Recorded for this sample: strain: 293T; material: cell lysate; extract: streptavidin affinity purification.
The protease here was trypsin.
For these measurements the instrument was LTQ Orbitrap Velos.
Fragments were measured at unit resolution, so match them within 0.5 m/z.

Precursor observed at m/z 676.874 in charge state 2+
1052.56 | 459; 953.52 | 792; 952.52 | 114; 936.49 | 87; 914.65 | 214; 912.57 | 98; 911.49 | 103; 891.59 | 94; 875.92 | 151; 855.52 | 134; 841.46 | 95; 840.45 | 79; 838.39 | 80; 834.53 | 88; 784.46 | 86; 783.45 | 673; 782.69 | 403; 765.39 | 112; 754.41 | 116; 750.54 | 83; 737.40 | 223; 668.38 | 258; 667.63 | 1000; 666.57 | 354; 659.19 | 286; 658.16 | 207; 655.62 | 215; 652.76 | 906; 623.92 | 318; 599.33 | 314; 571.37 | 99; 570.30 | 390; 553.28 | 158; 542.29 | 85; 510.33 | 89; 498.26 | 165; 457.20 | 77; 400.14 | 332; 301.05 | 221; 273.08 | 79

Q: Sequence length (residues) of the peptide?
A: Length: 12 residues.

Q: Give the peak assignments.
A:
  498.26 y(4)
  599.33 y(5)
  783.45 y(7)
  953.52 y(9)
  1052.56 y(10)
  301.05 b(2)
  400.14 b(3)
  457.20 b(4)
  570.30 b(5)
  754.41 b(7)
  855.52 b(8)
  765.39 y(7)-H2O
  936.49 y(9)-NH3
  553.28 b(5)-NH3
  737.40 b(7)-NH3
  838.39 b(8)-NH3
  952.52 b(9)-NH3
  273.08 a(2)
  542.29 a(5)
  667.63 precursor-H2O++
  571.37 b(5) isotope
  784.46 y(7) isotope

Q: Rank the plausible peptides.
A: NWVGILATNTQK[Label:13C(6)15N(2)]
ID confidence: confident, 99%

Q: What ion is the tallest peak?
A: m/z 667.63: precursor-H2O++, the whole peptide after loss of water.

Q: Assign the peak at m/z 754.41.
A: m/z 754.41 is assigned as b(7), that is, the first 7 residues (NWVGILA), charge 1+.

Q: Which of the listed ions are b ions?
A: b2, b3, b4, b5, b7 and b8.